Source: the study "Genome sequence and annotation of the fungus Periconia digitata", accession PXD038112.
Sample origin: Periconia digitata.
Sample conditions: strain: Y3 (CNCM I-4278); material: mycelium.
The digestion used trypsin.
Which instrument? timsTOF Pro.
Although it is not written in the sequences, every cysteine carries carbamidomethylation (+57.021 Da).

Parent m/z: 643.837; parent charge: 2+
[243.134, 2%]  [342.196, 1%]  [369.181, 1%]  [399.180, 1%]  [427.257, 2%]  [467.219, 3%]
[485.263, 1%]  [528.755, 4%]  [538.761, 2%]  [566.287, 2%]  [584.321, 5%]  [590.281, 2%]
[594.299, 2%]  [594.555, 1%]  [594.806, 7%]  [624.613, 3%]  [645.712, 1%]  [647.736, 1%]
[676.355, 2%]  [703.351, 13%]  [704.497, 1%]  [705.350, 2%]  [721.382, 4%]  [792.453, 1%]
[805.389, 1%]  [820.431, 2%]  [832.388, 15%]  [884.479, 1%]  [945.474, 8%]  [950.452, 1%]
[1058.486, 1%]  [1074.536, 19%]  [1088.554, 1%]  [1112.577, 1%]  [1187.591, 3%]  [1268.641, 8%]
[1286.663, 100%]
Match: VLELEHVYER
Reliability: almost certain, 99%
Modifications: none; Molecular formula: C58H91N15O18; Calculated monoisotopic mass: 1285.6667 Da; Matched intensity: 70%; Source protein: Translation initiation factor RLI1 (PDIGIT_LOCUS648, A0A9W4U1D3); Protein positions: 202-211; Protein's organism: Periconia digitata; Residues the ladder does not order: L2-E3, Y8-R10
Ion assignments:
342.196	b(3)
467.219	y(3)
528.755	y(8)-H2O^2+
566.287	y(4)
584.321	b(5)
594.299	y(9)^2+
703.351	y(5)
721.382	b(6)
832.388	y(6)
945.474	y(7)
1187.591	y(9)
1286.663	precursor